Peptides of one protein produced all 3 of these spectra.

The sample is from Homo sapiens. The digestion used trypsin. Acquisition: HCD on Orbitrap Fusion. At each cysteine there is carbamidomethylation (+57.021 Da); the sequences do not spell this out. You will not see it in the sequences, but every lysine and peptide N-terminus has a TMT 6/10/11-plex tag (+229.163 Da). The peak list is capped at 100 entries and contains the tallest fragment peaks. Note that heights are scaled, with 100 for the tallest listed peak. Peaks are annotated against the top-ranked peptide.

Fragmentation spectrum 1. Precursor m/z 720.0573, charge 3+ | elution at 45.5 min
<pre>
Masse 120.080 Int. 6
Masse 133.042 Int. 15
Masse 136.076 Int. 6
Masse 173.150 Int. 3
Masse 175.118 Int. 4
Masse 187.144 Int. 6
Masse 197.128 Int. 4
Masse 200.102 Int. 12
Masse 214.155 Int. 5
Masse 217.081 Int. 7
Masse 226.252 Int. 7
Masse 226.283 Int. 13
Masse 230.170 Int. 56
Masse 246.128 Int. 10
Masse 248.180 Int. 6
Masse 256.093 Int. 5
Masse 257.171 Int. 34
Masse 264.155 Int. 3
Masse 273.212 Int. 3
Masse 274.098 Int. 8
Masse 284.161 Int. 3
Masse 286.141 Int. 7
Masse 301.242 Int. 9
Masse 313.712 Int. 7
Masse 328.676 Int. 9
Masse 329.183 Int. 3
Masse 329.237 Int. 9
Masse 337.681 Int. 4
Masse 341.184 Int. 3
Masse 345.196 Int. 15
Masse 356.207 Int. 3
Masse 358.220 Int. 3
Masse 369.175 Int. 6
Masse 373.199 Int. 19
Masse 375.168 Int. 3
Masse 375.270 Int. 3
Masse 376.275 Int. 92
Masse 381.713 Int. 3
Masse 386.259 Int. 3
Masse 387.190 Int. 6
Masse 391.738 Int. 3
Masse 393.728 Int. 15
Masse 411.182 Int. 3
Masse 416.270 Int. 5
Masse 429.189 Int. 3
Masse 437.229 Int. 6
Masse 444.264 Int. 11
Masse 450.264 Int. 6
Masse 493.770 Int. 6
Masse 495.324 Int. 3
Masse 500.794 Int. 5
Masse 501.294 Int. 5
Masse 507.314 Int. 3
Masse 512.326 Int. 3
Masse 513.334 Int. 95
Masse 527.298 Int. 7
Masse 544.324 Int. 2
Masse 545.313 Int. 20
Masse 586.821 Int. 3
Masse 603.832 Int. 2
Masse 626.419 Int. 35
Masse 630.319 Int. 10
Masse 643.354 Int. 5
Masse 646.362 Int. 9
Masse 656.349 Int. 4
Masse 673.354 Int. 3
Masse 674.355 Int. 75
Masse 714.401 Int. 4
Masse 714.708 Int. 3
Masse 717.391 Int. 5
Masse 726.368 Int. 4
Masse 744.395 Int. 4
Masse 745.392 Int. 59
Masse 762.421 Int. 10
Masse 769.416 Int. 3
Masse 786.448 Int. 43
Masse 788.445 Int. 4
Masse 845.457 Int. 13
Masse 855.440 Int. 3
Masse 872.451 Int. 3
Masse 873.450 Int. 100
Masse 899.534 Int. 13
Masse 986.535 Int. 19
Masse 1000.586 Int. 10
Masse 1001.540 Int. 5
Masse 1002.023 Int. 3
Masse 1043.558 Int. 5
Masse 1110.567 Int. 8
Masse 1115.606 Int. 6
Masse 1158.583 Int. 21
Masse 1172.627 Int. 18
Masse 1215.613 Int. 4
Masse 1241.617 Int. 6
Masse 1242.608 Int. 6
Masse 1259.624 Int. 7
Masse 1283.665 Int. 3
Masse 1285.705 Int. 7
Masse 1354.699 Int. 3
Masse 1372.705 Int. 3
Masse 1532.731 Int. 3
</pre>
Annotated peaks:
| m/z | ion |
|---|---|
| 133.042 | imm C(cam) |
| 200.102 | internal AQ |
| 217.081 | internal DT |
| 230.170 | whole tag |
| 257.171 | y2^2 |
| 286.141 | internal IGD |
| 313.712 | y3^2 |
| 345.196 | b1 |
| 375.168 | internal TLC |
| 376.275 | y1 |
| 387.190 | internal IGDT |
| 393.728 | y4^2 |
| 411.182 | internal CLH |
| 416.270 | a2 |
| 444.264 | b2 |
| 495.324 | y2-18 |
| 500.794 | y6^2 |
| 501.294 | y6^2 iso1 |
| 513.334 | y2 |
| 527.298 | b3-18 |
| 545.313 | b3 |
| 586.821 | y8^2 |
| 626.419 | y3 |
| 643.354 | y9^2 |
| 646.362 | a4 |
| 656.349 | b4-18 |
| 674.355 | b4 |
| 745.392 | b5 |
| 769.416 | y4-17 |
| 786.448 | y4 |
| 845.457 | a6 |
| 855.440 | b6-18 |
| 873.450 | b6 |
| 899.534 | y5 |
| 986.535 | b7 |
| 1000.586 | y6 |
| 1043.558 | b8 |
| 1115.606 | y7 |
| 1158.583 | b9 |
| 1172.627 | y8 |
| 1241.617 | b10-18 |
| 1242.608 | b10-17 |
| 1259.624 | b10 |
| 1285.705 | y9 |
| 1354.699 | b11-18 |
| 1372.705 | b11 |
| 1532.731 | b12 |
Sequences that fit:
  DVTEAQIGDTLCLHK (99%)

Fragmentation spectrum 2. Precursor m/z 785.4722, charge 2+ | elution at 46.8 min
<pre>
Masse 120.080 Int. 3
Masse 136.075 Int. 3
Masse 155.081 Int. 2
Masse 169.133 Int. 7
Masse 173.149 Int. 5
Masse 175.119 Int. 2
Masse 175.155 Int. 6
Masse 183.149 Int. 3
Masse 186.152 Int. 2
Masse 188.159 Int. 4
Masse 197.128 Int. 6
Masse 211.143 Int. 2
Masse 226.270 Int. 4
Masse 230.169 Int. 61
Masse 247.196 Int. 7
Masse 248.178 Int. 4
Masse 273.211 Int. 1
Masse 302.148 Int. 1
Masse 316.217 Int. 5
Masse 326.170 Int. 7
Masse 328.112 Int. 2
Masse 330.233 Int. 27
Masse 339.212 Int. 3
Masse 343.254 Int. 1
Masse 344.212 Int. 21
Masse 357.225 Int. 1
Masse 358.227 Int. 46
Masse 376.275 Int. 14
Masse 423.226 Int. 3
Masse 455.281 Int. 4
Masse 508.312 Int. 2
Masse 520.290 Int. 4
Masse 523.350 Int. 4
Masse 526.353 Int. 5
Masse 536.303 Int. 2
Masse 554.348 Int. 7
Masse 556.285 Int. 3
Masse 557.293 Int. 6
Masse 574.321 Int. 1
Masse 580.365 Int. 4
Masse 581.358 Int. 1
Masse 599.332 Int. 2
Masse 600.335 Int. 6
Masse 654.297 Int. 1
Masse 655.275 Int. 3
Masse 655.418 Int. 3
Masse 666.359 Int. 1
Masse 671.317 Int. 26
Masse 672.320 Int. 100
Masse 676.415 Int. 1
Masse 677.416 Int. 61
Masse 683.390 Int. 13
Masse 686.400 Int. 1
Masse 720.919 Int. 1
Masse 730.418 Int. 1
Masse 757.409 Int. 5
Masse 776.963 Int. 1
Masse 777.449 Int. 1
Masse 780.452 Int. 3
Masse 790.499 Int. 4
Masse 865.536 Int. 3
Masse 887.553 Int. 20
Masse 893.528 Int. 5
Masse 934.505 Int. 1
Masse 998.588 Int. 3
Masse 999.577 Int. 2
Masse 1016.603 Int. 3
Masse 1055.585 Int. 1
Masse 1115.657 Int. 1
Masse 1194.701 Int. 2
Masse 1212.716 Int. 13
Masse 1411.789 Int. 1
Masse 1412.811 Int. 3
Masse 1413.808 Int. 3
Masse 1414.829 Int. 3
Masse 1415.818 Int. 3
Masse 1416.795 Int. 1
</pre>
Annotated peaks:
| m/z | ion |
|---|---|
| 120.080 | imm F |
| 155.081 | internal PG |
| 169.133 | internal PV-28 |
| 183.149 | internal PL-28 |
| 197.128 | internal PV |
| 211.143 | internal PL |
| 230.169 | whole tag |
| 302.148 | internal PGF |
| 326.170 | internal PVE |
| 330.233 | a1 |
| 358.227 | b1 |
| 376.275 | y1 |
| 455.281 | b2 |
| 526.353 | a3 |
| 536.303 | internal PVEPL |
| 554.348 | b3 |
| 580.365 | y3 |
| 666.359 | b4-17 |
| 677.416 | y4 |
| 683.390 | b4 |
| 776.963 | parent-17^2 |
| 790.499 | y5 |
| 865.536 | a6 |
| 887.553 | y6 |
| 893.528 | b6 |
| 998.588 | y7-18 |
| 999.577 | y7-17 |
| 1016.603 | y7 |
| 1115.657 | y8 |
| 1194.701 | y9-18 |
| 1212.716 | y9 |
Sequences that fit:
  QPVEPLPGFK (99%)

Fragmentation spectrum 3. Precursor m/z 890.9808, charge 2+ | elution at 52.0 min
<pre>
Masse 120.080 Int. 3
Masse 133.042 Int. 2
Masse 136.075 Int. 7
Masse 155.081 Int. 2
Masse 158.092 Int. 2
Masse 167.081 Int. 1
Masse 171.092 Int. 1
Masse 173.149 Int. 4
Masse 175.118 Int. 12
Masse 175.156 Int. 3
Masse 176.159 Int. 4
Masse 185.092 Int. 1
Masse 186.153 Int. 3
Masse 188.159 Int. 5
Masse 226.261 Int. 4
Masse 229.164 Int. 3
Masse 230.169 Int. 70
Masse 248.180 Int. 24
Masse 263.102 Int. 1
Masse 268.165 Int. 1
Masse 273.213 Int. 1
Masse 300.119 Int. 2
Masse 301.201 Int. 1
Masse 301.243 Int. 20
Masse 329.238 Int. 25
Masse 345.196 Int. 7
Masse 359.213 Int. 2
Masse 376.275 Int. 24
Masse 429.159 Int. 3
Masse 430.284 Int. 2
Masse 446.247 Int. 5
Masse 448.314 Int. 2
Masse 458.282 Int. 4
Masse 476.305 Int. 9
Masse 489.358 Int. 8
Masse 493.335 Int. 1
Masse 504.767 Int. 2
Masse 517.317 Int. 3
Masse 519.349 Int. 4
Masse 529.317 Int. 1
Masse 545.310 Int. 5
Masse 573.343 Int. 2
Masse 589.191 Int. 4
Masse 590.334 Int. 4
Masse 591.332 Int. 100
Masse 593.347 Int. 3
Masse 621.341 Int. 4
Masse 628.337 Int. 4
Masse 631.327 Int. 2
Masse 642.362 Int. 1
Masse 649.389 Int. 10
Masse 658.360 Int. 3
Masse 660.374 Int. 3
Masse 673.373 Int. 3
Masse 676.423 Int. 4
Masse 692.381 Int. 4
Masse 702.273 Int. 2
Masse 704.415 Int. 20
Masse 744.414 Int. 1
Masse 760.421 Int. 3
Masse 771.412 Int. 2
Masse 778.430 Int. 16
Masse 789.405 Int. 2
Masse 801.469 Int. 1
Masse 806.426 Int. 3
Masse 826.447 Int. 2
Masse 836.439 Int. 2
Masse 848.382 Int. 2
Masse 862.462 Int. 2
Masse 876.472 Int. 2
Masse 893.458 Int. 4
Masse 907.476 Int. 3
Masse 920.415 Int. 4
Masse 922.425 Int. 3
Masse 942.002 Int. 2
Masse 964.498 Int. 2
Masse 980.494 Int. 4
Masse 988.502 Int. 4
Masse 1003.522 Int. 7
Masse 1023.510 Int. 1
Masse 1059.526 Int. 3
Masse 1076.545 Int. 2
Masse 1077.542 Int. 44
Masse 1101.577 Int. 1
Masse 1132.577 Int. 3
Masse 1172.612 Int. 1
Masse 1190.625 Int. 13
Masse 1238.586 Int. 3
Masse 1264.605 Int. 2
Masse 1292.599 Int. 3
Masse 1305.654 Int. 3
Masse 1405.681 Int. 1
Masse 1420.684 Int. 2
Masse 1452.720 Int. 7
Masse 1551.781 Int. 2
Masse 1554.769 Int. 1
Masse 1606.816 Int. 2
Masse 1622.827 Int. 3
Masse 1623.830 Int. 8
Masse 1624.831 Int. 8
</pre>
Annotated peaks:
| m/z | ion |
|---|---|
| 120.080 | imm F |
| 133.042 | imm C(cam) |
| 167.081 | internal PS-18 |
| 185.092 | internal PS |
| 230.169 | whole tag |
| 263.102 | internal FD |
| 300.119 | internal PSD |
| 301.243 | a1 |
| 329.238 | b1 |
| 376.275 | y1 |
| 429.159 | internal PSDE |
| 448.314 | a2 |
| 476.305 | b2 |
| 489.358 | y2 |
| 589.191 | internal PSDEC |
| 591.332 | b3 |
| 649.389 | y3 |
| 676.423 | a4 |
| 702.273 | internal PSDECI |
| 704.415 | b4 |
| 760.421 | y4-18 |
| 778.430 | y4 |
| 801.469 | b5 |
| 893.458 | y5 |
| 980.494 | y6 |
| 1003.522 | b7 |
| 1059.526 | y7-18 |
| 1077.542 | y7 |
| 1132.577 | b8 |
| 1172.612 | y8-18 |
| 1190.625 | y8 |
| 1264.605 | a9 |
| 1292.599 | b9 |
| 1305.654 | y9 |
| 1405.681 | b10 |
| 1452.720 | y10 |
Sequences that fit:
  VFDIPSDECIK (99%)

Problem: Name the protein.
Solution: Translation factor GUF1, mitochondrial (GUF1, Q8N442).

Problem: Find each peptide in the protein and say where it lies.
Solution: VFDIPSDECIK (213-223), DVTEAQIGDTLCLHK (327-341), QPVEPLPGFK (342-351).

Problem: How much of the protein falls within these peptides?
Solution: Coverage = 36/669 residues = 5%.